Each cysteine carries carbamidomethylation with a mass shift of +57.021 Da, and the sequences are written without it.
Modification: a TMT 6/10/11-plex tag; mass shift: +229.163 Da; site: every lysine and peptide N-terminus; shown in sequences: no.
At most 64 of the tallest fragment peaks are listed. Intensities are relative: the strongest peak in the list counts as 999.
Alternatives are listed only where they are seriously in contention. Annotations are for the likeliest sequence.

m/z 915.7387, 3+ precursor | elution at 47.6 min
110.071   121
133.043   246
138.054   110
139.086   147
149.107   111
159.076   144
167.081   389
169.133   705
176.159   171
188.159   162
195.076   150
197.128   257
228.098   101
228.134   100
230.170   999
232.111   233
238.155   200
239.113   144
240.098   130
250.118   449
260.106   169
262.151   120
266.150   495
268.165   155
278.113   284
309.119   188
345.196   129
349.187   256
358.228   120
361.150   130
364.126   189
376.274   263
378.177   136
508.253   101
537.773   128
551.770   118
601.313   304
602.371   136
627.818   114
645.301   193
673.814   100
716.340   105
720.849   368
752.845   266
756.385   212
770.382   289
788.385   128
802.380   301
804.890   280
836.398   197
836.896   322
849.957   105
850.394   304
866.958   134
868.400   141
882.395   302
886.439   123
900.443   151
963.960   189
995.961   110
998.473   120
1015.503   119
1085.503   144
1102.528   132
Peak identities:
| m/z | ion |
|---|---|
| 133.043 | Imm-C(cam) |
| 230.170 | tag ion |
| 358.228 | b1 |
| 508.253 | b7++ |
| 551.770 | b8++ |
| 601.313 | b4 |
| 673.814 | b10++ |
| 752.845 | b12++ |
| 802.380 | b13++ |
| 882.395 | b14++ |
| 995.961 | b16++ |
| 998.473 | b7-NH3 |
| 1015.503 | b7 |
| 1085.503 | b8-NH3 |
| 1102.528 | b8 |
Match: QGADREESPM[+15.9949]TGVCVQQS[+79.9663]PVASS
Confidence in the match: more likely than not
Other contenders: QGADREESPM[+15.9949]TGVCVQQSPVAS[+79.9663]S (less likely)
Localization is not certain.
From protein: Dual specificity tyrosine-phosphorylation-regulated kinase 1A (DYRK1A, Q13627)
Position in protein: 741-763
Organism: Homo sapiens

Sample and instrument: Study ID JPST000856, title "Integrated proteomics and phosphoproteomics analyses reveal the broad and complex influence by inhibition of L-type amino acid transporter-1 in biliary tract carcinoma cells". Organism(s): Homo sapiens. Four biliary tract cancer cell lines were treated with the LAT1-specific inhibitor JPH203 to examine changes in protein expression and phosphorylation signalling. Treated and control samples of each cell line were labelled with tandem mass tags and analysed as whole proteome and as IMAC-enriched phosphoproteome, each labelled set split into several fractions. Experimental condition: strain: KKU-100; material: biliary tract cancer cells; extract: IMAC phosphopeptide enrichment. Protease used: trypsin. Measured on Q Exactive.